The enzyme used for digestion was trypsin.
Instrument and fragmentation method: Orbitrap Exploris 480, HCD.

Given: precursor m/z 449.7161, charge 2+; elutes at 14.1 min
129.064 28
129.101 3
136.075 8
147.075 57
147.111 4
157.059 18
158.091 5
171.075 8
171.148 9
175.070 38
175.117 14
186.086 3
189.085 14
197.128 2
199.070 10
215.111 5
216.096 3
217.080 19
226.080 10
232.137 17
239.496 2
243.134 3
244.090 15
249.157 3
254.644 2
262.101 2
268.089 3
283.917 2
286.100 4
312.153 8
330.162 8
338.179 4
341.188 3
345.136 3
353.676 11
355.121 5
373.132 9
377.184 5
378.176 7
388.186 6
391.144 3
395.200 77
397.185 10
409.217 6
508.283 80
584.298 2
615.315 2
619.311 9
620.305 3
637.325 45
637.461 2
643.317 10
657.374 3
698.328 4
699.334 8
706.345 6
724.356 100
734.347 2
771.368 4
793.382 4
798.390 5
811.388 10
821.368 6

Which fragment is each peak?
175.117 -> y1 +R, 232.137 -> y2 +G, 395.200 -> y3 +Y, 508.283 -> y4 +I, 254.644 -> y4(2+), 637.325 -> y5 +E, 724.356 -> y6 +S, 811.388 -> y7 +S, 175.070 -> b2 +SS, 262.101 -> b3 +S, 391.144 -> b4 +E, 158.091 -> y1-NH3, 215.111 -> y2-NH3, 378.176 -> y3-NH3, 619.311 -> y5-H2O, 706.345 -> y6-H2O, 353.676 -> y6-H2O(2+), 793.382 -> y7-H2O, 157.059 -> b2-H2O, 244.090 -> b3-H2O, 373.132 -> b4-H2O, 147.075 -> a2, 189.085 -> internal SE-CO, 199.070 -> internal SE-H2O, 217.080 -> internal SE, 243.134 -> internal EI, 312.153 -> internal SEI-H2O, 330.162 -> internal SEI, 136.075 -> imm Y

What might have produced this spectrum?
SSSEIYGR 0.99

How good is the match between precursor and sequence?
Theory gives m/z 449.7169; the error is then -1.7 ppm.

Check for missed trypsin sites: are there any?
None present.

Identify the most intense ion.
Peak at m/z 724.356, assigned y6: the last 6 residues (SEIYGR), charge 1+.